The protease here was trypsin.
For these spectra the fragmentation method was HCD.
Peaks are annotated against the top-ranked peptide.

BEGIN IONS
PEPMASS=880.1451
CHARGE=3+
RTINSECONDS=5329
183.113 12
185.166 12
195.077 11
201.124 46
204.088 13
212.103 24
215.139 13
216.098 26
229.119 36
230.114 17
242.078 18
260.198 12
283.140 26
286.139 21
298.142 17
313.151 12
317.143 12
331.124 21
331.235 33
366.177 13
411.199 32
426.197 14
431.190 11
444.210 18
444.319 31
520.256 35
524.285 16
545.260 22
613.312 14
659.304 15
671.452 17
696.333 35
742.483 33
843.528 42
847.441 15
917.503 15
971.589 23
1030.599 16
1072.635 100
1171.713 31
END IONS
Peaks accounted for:
mz,ion
260.198,y2 +IK
331.235,y3 +A
444.319,y4 +I
671.452,y6 +NL
742.483,y7 +A
843.528,y8 +T
971.589,y9 +Q
1072.635,y10 +T
1171.713,y11 +V
229.119,b2 +DL
444.210,b4 +SQ
545.260,b5 +T
659.304,b6 +N
298.142,b3-H2O
426.197,b4-H2O
201.124,a2
212.103,int. NP
216.098,int. SQ
230.114,int. QT
283.140,int. PNA
286.139,int. IGD
313.151,int. TNP
411.199,int. PNAQ
431.190,int. SQTN
524.285,int. PNAQI
Hits:
1. DLSQTNPNAQIGDLVTQTANLIAIK 99%
Elemental formula: C113H192N32O40
Monoisotopic mass: 2637.3974 Da
Precursor error: +6.1 ppm
Backbone bonds with an ion: 13 of 24
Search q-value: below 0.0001
Precursor neutral mass: 2637.413 Da
Stretches of unproven order: D1-L2, S3-Q4, P7-L14, N20-L21, I24-K25